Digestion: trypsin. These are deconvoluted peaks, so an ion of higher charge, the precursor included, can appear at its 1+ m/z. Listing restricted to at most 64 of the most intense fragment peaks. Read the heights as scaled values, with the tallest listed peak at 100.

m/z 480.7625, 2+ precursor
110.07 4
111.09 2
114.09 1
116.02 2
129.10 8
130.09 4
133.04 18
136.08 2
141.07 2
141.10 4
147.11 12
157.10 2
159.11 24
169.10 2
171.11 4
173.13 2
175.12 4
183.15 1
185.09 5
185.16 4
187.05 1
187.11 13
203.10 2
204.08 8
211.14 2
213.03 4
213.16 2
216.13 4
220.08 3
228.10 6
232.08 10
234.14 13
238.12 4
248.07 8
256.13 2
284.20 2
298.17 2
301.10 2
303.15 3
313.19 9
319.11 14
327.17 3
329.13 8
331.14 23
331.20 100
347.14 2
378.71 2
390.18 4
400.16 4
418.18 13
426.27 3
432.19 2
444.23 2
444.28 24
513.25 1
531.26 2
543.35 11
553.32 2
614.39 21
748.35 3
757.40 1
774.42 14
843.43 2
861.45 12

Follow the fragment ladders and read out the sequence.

The neutral mass of the precursor (m/z 480.7625, 2+) is 959.510 Da.

In the y series, reading runs from the C-terminus and begins at water plus a proton (19.018):
y1 147.11: +128.09 = K
y2 234.14: +87.03 = S
y3 331.20: +97.06 = P
y4 444.28: +113.08 = L/I
y5 543.35: +99.07 = V
y6 614.39: +71.04 = A
y7 774.42: +160.03 = C(+57.02)
y8 861.45: +87.03 = S
Remainder from the last y ion to MH+: 99.07 = V

b ions in order from the N-terminus, measured from a proton (1.007):
b2 187.11: +186.10 = tentatively S + V, order unknown
b3 347.14: +160.03 = C(+57.02)
b4 418.18: +71.04 = A

The matched peptide is VSC[Carbamidomethyl]AVLPSK, calculated mass 959.511 Da. The mass differences alone cannot distinguish L from I.

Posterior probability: 0.99
Annotated peaks: y1-H2O at 129.10 | y1-NH3 at 130.09 | imm C(cam) at 133.04 | y1 at 147.11 | int PS-CO at 157.10 | a2 at 159.11 | b2-H2O at 169.10 | int AV at 171.11 | int LP-CO at 183.15 | int PS at 185.09 | int VL-CO at 185.16 | b2 at 187.11 | int C[Carbamidomethyl]A-CO at 204.08 | int LP at 211.14 | int VL at 213.16 | y2-H2O at 216.13 | int SC[Carbamidomethyl]-CO at 220.08 | int C[Carbamidomethyl]A at 232.08 | y2 at 234.14 | int SC[Carbamidomethyl] at 248.07 | int AVL at 284.20 | int LPS at 298.17 | int SC[Carbamidomethyl]A-H2O at 301.10 | y3-H2O at 313.19 | int SC[Carbamidomethyl]A at 319.11 | b3-H2O at 329.13 | int C[Carbamidomethyl]AV at 331.14 | y3 at 331.20 | b3 at 347.14 | y7-H2O^2 at 378.71 | a4 at 390.18 | b4-H2O at 400.16 | b4 at 418.18 | y4-H2O at 426.27 | int C[Carbamidomethyl]AVL at 444.23 | y4 at 444.28 | y5 at 543.35 | y6 at 614.39 | y7-NH3 at 757.40 | y7 at 774.42 | y8-H2O at 843.43 | y8 at 861.45